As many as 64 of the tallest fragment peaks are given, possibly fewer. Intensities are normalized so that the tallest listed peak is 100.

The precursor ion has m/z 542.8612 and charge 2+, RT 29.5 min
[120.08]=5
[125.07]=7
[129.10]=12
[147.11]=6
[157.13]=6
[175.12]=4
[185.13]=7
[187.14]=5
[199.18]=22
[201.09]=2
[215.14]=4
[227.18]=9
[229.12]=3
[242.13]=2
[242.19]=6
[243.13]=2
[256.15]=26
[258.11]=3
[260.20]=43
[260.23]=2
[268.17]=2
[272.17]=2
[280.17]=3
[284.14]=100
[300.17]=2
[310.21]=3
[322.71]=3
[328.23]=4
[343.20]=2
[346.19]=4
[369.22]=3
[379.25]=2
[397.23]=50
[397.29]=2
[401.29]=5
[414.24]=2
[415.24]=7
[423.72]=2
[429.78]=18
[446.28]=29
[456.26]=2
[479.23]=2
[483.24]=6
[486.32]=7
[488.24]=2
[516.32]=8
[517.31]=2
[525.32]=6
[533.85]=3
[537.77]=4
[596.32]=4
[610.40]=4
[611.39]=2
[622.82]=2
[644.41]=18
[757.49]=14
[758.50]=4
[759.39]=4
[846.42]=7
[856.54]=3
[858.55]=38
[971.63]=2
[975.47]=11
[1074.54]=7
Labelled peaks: y1 (175.12) | y3 (401.29) | y4 (516.32) | y5 (644.41) | y5++ (322.71) | y6++ (379.25) | y7 (858.55) | y7++ (429.78) | y8 (971.63) | y8++ (486.32) | b2 (227.18) | b3 (328.23) | b3-H2O (310.21) | a2 (199.18) | precursor-H2O++ (533.85)
ID: LITIKDLIR
ID confidence: 0.99
Chemical formula: C50H93N13O13
Calculated mass: 1083.7016 Da
Error: +5.8 ppm
Bonds covered: 7 of 8
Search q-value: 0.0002
Organism: Acididesulfobacillus acetoxydans
Neutral mass: 1083.708 Da
Order taken from the database: none
Apparently also in the isolation window: IAAEGLVESYIHGGGR [z=3] - b2 (185.13) | y4 (346.19) | y5 (483.24) | y7 (759.39) | y8 (846.42) | y9 (975.47) | y10 (1074.54)

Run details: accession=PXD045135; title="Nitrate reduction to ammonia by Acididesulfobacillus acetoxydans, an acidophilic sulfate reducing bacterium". The sample under study is from Acididesulfobacillus acetoxydans. Recorded for this sample: strain: DSM 29876; material: cells; medium: anoxic basal medium with glycerol and yeast extract; time: mid-exponential phase; treatment: nitrate as electron acceptor (20 mM nitrate). Digestion protease: trypsin. Peptides were fragmented with HCD and the spectra were recorded on Orbitrap Exploris 480.